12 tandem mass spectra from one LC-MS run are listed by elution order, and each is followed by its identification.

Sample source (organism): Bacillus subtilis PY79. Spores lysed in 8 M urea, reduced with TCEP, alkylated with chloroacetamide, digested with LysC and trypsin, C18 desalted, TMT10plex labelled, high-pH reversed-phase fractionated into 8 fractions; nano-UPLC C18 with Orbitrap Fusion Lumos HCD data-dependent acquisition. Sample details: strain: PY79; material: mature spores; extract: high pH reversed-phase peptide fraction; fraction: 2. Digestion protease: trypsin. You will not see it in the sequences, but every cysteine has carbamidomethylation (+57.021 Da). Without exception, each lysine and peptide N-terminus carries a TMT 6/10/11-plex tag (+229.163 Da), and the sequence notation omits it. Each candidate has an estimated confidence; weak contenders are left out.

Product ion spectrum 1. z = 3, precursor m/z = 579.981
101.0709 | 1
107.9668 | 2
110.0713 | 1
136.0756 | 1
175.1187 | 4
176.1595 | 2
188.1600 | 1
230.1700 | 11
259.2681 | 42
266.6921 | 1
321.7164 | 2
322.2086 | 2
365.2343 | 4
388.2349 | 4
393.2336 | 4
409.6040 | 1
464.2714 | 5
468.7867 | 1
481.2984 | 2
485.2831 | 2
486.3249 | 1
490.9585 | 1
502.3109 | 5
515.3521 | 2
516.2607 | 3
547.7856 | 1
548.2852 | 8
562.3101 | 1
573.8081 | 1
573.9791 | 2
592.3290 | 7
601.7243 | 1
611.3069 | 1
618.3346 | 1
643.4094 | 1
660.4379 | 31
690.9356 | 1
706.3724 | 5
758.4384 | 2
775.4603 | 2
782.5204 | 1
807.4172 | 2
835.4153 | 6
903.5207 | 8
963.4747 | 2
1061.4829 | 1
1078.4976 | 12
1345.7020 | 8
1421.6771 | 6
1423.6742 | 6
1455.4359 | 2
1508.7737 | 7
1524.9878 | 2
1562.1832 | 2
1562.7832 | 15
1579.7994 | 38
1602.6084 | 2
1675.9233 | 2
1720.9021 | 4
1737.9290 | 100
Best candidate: YAQNEQDQKR (99%)
Matched peaks: imm. Q (101.0709); imm. Y (136.0756); y1 (175.1187); intact tag (230.1700); y2^2+ (266.6921); y3-NH3^2+ (322.2086); y4^2+ (388.2349); b1 (393.2336); b2 (464.2714); y2-NH3 (515.3521); y7^2+ (573.8081); precursor-H2O^3+ (573.9791); b3 (592.3290); y3-NH3 (643.4094); y3 (660.4379); b4 (706.3724); y4-NH3 (758.4384); y4 (775.4603); a5 (807.4172); b5 (835.4153); y5 (903.5207); b6 (963.4747); b7-NH3 (1061.4829); b7 (1078.4976); y9 (1345.7020); precursor (1737.9290)

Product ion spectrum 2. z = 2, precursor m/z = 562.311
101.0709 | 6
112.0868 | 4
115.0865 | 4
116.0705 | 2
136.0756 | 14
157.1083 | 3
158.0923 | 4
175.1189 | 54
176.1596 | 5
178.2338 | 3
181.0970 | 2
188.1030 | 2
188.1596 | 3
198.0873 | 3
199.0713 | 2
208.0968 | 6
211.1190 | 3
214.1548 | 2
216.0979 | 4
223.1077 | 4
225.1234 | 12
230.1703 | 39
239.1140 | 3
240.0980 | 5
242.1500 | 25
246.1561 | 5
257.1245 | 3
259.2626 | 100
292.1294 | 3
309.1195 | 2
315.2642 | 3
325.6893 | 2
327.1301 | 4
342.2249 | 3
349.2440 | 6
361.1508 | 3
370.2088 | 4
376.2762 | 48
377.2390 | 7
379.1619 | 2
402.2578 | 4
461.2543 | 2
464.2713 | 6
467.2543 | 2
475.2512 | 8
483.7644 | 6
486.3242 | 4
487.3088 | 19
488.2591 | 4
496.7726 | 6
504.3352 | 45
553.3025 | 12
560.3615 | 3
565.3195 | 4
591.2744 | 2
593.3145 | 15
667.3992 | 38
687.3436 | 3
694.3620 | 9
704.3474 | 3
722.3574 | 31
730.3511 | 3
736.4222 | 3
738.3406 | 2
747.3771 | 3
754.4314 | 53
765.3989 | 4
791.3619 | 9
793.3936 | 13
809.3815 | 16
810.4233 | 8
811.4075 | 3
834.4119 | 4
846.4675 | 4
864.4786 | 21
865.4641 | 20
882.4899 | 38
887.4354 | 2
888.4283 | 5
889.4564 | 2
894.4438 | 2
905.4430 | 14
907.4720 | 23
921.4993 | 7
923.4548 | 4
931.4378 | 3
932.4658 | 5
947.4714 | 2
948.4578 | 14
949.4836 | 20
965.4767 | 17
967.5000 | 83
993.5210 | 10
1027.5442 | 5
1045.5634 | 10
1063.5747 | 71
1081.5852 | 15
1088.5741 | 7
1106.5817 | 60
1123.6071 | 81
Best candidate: FSEEARR (90%)
Matched peaks: imm. R-NH3 (112.0868); y1-H2O (157.1083); y1-NH3 (158.0923); y1 (175.1189); intact tag (230.1703); a1 (349.2440); b1 (377.2390); y3 (402.2578); b2 (464.2713); b6^2+ (475.2512); precursor-H2O^2+ (553.3025); a3 (565.3195); b3 (593.3145); a4 (694.3620); b4-H2O (704.3474); b4 (722.3574); y6-NH3 (730.3511); y6 (747.3771); a5 (765.3989); b5 (793.3936); b6-NH3 (932.4658); precursor (1123.6071)

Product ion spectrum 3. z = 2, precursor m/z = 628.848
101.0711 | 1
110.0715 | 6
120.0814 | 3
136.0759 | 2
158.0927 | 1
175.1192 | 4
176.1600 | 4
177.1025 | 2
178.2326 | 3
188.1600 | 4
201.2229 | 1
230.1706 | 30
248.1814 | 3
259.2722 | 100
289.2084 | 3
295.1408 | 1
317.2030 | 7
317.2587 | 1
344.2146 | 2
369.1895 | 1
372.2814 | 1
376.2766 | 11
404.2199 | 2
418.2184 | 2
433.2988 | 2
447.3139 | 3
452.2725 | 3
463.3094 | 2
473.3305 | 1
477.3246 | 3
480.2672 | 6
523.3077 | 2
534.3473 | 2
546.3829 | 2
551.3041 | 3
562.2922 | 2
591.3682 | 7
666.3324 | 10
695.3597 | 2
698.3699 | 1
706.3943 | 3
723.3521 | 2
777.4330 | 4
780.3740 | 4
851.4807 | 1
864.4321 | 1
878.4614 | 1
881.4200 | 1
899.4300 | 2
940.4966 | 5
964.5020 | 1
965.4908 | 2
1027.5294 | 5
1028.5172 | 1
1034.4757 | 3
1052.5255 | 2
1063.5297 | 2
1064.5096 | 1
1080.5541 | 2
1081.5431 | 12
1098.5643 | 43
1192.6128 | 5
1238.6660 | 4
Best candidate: SYNETGK (90%)
Matched peaks: imm. Y (136.0759); intact tag (230.1706); a1 (289.2084); b1 (317.2030); y1 (376.2766); y2 (433.2988); a2 (452.2725); b2 (480.2672); y3 (534.3473); a4 (695.3597); b4 (723.3521); y5 (777.4330); b6 (881.4200); y6 (940.4966)

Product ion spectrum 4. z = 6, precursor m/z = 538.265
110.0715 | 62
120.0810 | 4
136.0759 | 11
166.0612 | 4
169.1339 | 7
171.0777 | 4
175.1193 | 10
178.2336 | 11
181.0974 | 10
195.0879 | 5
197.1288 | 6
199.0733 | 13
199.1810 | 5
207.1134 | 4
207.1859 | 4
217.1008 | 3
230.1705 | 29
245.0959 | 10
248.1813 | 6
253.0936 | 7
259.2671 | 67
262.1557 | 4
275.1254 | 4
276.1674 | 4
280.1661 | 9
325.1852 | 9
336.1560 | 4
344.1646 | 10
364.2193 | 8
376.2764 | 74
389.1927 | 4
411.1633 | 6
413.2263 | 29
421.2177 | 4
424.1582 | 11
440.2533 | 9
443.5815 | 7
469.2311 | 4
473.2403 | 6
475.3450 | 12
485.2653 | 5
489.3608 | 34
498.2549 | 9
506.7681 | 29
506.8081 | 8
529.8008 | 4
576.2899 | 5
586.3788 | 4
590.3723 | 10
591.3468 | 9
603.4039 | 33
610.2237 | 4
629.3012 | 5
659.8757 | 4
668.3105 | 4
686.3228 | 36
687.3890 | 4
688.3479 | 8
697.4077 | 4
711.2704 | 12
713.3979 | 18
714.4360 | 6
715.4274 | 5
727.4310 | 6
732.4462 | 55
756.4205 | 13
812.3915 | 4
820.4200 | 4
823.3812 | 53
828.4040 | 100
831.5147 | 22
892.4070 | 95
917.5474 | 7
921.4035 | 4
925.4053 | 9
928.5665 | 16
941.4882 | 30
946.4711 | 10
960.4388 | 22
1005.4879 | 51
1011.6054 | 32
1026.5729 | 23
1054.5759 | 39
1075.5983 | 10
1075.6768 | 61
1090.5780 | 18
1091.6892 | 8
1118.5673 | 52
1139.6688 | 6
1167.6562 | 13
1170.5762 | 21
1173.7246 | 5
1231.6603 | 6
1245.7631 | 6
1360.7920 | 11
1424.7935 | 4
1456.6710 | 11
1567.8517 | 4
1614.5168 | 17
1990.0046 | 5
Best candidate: M(ox)REDDLLIITADHGNDPIHHGTDHTR (90%)
Matched peaks: imm. H (110.0715); y1 (175.1193); intact tag (230.1705); y2 (276.1674); b4^2+ (389.1927); internal HGTD (411.1633); y3 (413.2263); internal DHGN (424.1582); internal PIHH (485.2653); y5 (629.3012); y6-H2O (668.3105); y6 (686.3228); y7 (823.3812); b5-CH4SO (828.4040); b5 (892.4070); b6-CH4SO (941.4882); y8 (960.4388); b6 (1005.4879); b7-CH4SO (1054.5759); a7 (1090.5780); b7 (1118.5673); b8-CH4SO (1167.6562); y10 (1170.5762); b8 (1231.6603); y13 (1456.6710); b12-CH4SO (1567.8517)

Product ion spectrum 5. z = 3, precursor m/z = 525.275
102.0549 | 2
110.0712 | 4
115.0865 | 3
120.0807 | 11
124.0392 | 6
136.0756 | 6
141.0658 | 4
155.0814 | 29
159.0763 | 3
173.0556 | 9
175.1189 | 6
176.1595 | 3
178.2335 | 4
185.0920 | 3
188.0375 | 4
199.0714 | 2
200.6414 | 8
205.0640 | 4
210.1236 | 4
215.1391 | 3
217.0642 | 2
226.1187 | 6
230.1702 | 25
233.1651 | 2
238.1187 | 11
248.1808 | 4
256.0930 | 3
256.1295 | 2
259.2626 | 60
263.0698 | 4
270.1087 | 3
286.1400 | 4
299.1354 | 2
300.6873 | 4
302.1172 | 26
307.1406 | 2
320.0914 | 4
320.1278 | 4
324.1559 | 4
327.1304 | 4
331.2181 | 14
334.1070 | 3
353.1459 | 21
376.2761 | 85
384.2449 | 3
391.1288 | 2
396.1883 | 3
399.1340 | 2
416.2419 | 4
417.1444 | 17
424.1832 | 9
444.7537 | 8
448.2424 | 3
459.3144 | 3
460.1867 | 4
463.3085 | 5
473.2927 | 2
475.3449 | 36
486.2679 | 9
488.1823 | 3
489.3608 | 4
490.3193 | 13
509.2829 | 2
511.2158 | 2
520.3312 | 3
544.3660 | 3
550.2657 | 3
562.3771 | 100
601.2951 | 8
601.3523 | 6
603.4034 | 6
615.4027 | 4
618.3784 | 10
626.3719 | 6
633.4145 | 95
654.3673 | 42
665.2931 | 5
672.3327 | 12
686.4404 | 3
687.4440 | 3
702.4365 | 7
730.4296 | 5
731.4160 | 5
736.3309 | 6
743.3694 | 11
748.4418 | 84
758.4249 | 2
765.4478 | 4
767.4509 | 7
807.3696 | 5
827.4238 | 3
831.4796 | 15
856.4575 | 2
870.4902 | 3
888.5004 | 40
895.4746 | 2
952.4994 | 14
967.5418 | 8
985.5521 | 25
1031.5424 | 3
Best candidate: TPPELAADIM(ox)DR (90%)
Matched peaks: imm. E (102.0549); y1 (175.1189); intact tag (230.1702); b1 (331.2181); y4-CH4SO (486.2679); y4 (550.2657); y5-CH4SO (601.2951); a4 (626.3719); b4 (654.3673); y5 (665.2931); y6-CH4SO (672.3327); y6 (736.3309); y7-CH4SO (743.3694); b5 (767.4509); y7 (807.3696); y8-CH4SO (856.4575)

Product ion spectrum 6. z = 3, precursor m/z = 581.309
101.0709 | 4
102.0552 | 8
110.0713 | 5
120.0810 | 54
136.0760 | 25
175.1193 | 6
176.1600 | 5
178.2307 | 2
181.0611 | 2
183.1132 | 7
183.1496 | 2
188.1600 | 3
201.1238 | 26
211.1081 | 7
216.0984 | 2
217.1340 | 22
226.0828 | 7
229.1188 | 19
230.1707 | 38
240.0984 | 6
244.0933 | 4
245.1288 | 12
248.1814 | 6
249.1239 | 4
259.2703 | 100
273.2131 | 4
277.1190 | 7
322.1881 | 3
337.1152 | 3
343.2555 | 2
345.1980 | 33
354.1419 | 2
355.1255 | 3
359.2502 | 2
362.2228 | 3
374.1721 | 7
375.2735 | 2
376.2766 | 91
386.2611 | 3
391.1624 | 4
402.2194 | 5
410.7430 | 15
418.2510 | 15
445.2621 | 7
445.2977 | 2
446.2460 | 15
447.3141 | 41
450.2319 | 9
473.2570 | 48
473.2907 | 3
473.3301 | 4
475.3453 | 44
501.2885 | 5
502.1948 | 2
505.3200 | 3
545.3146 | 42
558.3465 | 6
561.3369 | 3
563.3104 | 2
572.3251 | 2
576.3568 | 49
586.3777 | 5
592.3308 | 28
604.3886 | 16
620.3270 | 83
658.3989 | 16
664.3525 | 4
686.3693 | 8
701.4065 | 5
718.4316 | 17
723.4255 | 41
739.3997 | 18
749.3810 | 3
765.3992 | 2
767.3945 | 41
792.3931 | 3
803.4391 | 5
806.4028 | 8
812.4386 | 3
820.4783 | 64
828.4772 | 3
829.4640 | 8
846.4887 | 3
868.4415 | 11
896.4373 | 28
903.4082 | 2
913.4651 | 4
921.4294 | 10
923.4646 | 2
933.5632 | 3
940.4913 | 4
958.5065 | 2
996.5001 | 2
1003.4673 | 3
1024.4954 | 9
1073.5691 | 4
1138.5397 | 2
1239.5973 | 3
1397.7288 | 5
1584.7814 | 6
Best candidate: DQFFEQNEVK (99%)
Matched peaks: imm. Q (101.0709); imm. E (102.0552); imm. F (120.0810); intact tag (230.1707); b1 (345.1980); y1-NH3 (359.2502); y1 (376.2766); a2 (445.2621); b2 (473.2570); y2 (475.3453); y3-H2O (586.3777); a3 (592.3308); y3 (604.3886); b3 (620.3270); y4-NH3 (701.4065); y4 (718.4316); a4 (739.3997); b4-H2O (749.3810); b4 (767.3945); y5-H2O (828.4772); y5-NH3 (829.4640); y5 (846.4887); a5 (868.4415); b5 (896.4373); y6-NH3 (958.5065); a6 (996.5001); b6 (1024.4954); b7 (1138.5397); y9 (1397.7288)

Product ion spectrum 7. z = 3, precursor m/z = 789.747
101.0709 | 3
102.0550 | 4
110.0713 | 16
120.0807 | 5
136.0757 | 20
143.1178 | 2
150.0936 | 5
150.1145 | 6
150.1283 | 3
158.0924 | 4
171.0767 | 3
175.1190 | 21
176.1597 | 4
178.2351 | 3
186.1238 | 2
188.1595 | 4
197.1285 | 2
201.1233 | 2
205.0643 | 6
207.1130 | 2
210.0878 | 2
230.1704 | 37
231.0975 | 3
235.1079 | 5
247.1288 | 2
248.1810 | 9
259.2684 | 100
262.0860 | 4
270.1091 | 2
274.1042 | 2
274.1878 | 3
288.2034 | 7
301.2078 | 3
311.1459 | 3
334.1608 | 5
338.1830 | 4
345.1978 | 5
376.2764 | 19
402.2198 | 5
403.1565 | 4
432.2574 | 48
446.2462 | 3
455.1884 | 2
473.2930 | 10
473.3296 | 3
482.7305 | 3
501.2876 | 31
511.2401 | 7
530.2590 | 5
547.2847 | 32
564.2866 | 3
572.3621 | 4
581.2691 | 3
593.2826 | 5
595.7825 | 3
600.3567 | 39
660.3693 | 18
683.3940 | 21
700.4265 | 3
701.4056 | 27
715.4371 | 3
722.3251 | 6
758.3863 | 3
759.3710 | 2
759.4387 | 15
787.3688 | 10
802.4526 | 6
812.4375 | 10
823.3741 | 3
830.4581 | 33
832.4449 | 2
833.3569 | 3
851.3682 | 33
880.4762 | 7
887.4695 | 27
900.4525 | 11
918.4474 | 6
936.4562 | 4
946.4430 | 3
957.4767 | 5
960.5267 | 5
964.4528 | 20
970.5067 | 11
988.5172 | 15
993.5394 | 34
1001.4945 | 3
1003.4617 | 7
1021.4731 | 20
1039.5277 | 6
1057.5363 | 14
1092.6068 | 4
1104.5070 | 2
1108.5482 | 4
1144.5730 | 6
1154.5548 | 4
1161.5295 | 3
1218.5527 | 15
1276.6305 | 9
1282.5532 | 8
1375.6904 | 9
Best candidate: DGVVTEGTSSNVYAVINGTVR (99%)
Matched peaks: imm. E (102.0550); imm. Y (136.0757); y1-NH3 (158.0924); y1 (175.1190); intact tag (230.1704); y2 (274.1878); b1 (345.1978); b2 (402.2198); y4 (432.2574); a3 (473.2930); b3 (501.2876); a4 (572.3621); b4 (600.3567); b5-H2O (683.3940); b5 (701.4056); b6-H2O (812.4375); b7 (887.4695); a8 (960.5267); b8-H2O (970.5067); b8 (988.5172); b9-H2O (1057.5363); b10-H2O (1144.5730); b11 (1276.6305); b12 (1375.6904)

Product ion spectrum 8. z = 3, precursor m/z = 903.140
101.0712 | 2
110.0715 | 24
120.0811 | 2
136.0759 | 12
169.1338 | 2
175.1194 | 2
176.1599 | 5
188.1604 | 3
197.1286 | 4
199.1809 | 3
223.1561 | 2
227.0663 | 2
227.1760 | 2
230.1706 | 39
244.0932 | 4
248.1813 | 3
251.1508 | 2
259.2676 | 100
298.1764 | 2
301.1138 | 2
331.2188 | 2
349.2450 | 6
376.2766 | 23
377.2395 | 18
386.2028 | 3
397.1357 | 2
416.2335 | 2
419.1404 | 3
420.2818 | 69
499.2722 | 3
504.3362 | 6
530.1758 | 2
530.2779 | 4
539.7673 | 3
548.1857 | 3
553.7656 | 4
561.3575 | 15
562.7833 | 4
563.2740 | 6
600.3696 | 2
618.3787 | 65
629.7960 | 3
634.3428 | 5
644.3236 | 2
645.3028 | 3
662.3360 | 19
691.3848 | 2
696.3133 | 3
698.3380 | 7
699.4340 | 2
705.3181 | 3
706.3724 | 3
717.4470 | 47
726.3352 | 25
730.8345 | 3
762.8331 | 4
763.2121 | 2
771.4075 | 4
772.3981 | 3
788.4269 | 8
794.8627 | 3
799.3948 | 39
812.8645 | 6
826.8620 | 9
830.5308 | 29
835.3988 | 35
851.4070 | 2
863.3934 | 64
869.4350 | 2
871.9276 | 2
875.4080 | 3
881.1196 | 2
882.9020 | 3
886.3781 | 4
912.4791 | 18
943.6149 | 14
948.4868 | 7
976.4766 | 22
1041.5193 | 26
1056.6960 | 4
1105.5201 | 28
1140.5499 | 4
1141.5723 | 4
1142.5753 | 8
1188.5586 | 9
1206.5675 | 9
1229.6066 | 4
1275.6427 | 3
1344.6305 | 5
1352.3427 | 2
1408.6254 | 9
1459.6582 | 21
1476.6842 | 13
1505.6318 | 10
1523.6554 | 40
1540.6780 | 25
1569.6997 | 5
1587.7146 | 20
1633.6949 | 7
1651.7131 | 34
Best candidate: EM(ox)GYHIETSDDQLLIVGGQK (99%)
Matched peaks: imm. Q (101.0712); imm. H (110.0715); imm. Y (136.0759); internal LL-CO (199.1809); internal HI-CO (223.1561); internal LL (227.1760); intact tag (230.1706); internal DQ (244.0932); internal HI (251.1508); a1 (331.2188); y1 (376.2766); internal TSDD (419.1404); b3-CH4SO (499.2722); y2 (504.3362); y3 (561.3575); b3 (563.2740); y4-H2O (600.3696); y4 (618.3787); b4-CH4SO (662.3360); a4 (698.3380); y5 (717.4470); b4 (726.3352); b5-CH4SO (799.3948); y6 (830.5308); a5 (835.3988); b5 (863.3934); b13^2+ (882.9020); b6-CH4SO (912.4791); y7 (943.6149); a6 (948.4868); b6 (976.4766); b7-CH4SO (1041.5193); y8 (1056.6960); b7 (1105.5201); b8-CH4SO (1142.5753); b8-H2O (1188.5586); b8 (1206.5675); b9-CH4SO (1229.6066); b10-CH4SO (1344.6305); b10 (1408.6254); b11-CH4SO (1459.6582); b11-H2O (1505.6318); b11 (1523.6554); b12-CH4SO (1587.7146); b12-H2O (1633.6949); b12 (1651.7131)

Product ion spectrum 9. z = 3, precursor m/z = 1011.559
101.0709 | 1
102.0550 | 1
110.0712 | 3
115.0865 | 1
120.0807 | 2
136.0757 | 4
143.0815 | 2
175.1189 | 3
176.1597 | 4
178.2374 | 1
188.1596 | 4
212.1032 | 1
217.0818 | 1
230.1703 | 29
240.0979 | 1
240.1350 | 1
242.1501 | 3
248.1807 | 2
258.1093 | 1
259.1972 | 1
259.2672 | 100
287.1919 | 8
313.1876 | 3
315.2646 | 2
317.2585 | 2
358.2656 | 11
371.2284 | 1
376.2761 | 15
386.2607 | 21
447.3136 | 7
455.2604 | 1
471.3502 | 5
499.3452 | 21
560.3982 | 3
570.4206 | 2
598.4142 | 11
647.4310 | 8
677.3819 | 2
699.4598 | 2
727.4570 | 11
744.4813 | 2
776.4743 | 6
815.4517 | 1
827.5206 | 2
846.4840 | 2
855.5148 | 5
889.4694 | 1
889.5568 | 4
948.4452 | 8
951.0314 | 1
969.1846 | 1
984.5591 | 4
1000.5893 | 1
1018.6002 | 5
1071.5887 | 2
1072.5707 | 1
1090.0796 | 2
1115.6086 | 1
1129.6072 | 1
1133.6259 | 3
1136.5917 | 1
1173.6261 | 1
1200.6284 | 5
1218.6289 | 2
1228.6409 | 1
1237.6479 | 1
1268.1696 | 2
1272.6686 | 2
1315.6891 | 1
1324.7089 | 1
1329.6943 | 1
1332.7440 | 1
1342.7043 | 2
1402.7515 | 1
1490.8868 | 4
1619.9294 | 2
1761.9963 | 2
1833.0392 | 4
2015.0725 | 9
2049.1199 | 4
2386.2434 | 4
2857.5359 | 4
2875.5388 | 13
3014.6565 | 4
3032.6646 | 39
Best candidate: GVIVEQESEAAAEKDELESLAK (99%)
Matched peaks: imm. Q (101.0709); imm. E (102.0550); internal AA-CO (115.0865); internal AA (143.0815); internal ES (217.0818); intact tag (230.1703); internal EQ-H2O (240.0979); internal EQ (258.1093); a1 (259.1972); b1 (287.1919); a2 (358.2656); y1 (376.2761); b2 (386.2607); y2 (447.3136); a3 (471.3502); b3 (499.3452); y3 (560.3982); a4 (570.4206); b4 (598.4142); y4 (647.4310); a5 (699.4598); b5 (727.4570); y5 (776.4743); a6 (827.5206); b6 (855.5148); y6 (889.5568); b7 (984.5591); y7-H2O (1000.5893); y7 (1018.6002); b8 (1071.5887); b16^2+ (1072.5707); y8-H2O (1115.6086); y8 (1133.6259); b9 (1200.6284); y20-NH3^2+ (1315.6891); b11-H2O (1324.7089); b11 (1342.7043); y9 (1490.8868); y10 (1619.9294); y12 (1761.9963); y13 (1833.0392); b15 (2015.0725); y15 (2049.1199); b18 (2386.2434); precursor (3032.6646)

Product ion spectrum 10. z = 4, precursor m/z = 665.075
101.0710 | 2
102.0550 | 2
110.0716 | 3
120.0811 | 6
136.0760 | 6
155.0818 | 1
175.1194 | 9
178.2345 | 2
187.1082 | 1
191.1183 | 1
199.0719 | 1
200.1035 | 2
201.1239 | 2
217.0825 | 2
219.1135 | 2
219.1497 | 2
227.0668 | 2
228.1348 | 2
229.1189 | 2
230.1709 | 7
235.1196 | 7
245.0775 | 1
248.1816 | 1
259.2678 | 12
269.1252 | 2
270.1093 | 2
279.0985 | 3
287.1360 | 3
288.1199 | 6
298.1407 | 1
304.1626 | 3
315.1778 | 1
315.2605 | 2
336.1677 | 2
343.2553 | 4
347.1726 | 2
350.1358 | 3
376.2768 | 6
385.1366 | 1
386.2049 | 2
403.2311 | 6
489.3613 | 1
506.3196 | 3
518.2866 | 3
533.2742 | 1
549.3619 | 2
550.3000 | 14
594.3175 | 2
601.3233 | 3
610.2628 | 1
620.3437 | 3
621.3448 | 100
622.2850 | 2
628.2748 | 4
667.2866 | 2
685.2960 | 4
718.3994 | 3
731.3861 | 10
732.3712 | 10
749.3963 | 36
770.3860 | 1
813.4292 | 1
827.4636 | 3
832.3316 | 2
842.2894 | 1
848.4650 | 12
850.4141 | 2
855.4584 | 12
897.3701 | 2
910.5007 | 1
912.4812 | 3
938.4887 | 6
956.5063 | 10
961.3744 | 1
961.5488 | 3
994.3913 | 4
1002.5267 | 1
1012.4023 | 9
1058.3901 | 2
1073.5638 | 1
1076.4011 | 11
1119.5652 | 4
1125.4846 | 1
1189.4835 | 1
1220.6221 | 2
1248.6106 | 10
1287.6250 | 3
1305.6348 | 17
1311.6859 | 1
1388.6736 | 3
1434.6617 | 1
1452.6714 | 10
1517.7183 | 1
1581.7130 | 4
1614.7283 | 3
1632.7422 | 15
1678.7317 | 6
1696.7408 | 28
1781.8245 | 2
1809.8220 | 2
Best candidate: IYDPHTYEGM(ox)EDLVQAFVER (98%)
Matched peaks: imm. Q (101.0710); imm. E (102.0550); imm. H (110.0716); imm. F (120.0811); imm. Y (136.0760); y1 (175.1194); internal AF-CO (191.1183); internal QA (200.1035); internal DL-CO (201.1239); internal ED-CO (217.0825); internal AF (219.1135); internal ED-H2O (227.0668); internal VQ (228.1348); internal DL (229.1189); intact tag (230.1709); internal PH (235.1196); internal ED (245.0775); internal YD (279.0985); y2-NH3 (287.1360); y2 (304.1626); a1 (315.2605); internal PHT (336.1677); b1 (343.2553); internal QAF (347.1726); internal YEG (350.1358); y3-NH3 (386.2049); y3 (403.2311); b2 (506.3196); y4-NH3 (533.2742); y4 (550.3000); b3 (621.3448); internal PHTYE (628.2748); internal PHTYEG (685.2960); b4 (718.3994); y6-H2O (731.3861); y6-NH3 (732.3712); y6 (749.3963); a5 (827.4636); y7 (848.4650); b5 (855.4584); b6-H2O (938.4887); b6 (956.5063); y8 (961.5488); b7 (1119.5652); a8 (1220.6221); b8 (1248.6106); b9-H2O (1287.6250); b9 (1305.6348); b10-CH4SO (1388.6736); b10-H2O (1434.6617); b10 (1452.6714); b11-CH4SO (1517.7183); b11 (1581.7130); b12-CH4SO (1632.7422); b12-H2O (1678.7317); b12 (1696.7408); a13 (1781.8245); b13 (1809.8220)

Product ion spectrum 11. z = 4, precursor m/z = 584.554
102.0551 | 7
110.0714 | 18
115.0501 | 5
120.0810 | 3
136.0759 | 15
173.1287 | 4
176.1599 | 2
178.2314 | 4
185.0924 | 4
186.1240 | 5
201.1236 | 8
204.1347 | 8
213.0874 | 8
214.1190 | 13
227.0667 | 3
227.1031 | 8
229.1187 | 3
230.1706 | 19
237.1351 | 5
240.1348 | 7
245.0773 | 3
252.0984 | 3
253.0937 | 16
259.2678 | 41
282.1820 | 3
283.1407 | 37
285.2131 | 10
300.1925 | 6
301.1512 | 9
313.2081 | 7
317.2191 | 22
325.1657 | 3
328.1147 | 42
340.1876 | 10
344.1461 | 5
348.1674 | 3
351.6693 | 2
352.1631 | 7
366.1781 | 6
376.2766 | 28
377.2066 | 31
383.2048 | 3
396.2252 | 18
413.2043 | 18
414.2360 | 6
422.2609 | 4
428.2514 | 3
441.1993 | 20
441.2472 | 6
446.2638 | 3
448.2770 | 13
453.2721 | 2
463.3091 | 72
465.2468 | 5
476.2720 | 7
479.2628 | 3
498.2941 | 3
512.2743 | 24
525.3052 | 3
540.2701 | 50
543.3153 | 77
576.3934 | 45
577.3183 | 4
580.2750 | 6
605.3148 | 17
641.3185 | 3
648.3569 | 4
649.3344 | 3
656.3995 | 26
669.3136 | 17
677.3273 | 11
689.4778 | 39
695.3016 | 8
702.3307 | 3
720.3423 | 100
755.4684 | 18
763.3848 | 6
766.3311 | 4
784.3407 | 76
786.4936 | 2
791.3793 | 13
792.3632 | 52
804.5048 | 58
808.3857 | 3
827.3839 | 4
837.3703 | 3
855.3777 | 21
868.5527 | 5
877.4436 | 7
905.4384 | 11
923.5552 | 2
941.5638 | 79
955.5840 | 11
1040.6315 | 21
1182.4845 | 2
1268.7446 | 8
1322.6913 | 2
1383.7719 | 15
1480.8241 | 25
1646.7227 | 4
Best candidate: M(ox)YEDAPDDIVHDLLSK (99%)
Matched peaks: imm. E (102.0551); imm. H (110.0714); imm. Y (136.0759); internal LS-CO (173.1287); internal PD-CO (185.0924); internal LS (201.1236); internal PD (213.0874); internal ED-H2O (227.0667); internal DI (229.1187); intact tag (230.1706); internal VH (237.1351); internal ED (245.0773); internal HD (253.0937); internal PDD (328.1147); internal DDI (344.1461); internal VHD (352.1631); internal HDL (366.1781); y1 (376.2766); b1 (377.2066); internal PDDI (441.1993); y2 (463.3091); internal DIVH (465.2468); b2-CH4SO (476.2720); internal HDLL (479.2628); a2 (512.2743); b2 (540.2701); y3 (576.3934); b3-CH4SO (605.3148); a3 (641.3185); b3 (669.3136); internal PDDIVH (677.3273); y4 (689.4778); b4-CH4SO (720.3423); b4-H2O (766.3311); b4 (784.3407); y5-H2O (786.4936); b5-CH4SO (791.3793); y5 (804.5048); a5 (827.3839); b5-H2O (837.3703); b5 (855.3777); y6-H2O (923.5552); y6 (941.5638); y7 (1040.6315); b8 (1182.4845); y9 (1268.7446); y10 (1383.7719); y11 (1480.8241); b12 (1646.7227)

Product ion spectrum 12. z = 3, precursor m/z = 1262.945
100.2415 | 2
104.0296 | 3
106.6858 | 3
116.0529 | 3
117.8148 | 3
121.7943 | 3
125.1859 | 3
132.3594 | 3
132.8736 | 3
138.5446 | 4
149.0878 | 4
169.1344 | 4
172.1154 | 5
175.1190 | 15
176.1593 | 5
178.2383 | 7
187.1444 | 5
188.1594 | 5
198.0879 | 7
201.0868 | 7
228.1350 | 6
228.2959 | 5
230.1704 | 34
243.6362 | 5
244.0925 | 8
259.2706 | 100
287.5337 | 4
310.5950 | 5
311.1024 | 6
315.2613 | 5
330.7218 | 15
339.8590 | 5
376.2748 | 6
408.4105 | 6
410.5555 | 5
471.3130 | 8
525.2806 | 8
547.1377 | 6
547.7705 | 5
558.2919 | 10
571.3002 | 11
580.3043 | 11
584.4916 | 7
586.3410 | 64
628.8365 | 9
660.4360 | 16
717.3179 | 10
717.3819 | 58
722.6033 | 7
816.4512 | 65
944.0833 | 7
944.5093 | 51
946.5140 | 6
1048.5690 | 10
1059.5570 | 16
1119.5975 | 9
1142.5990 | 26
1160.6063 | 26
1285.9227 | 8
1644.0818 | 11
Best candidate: LQDMVQNTIENIEEAEASM(ox)EFASGEDKQR (90%)
Matched peaks: y1 (175.1190); internal EA (201.0868); internal VQ (228.1350); intact tag (230.1704); internal QD (244.0925); a1 (315.2613); y3^2+ (330.7218); b2 (471.3130); b3 (586.3410); y3 (660.4360); b4 (717.3819); b5 (816.4512); b6 (944.5093); y7 (1048.5690); y8 (1119.5975)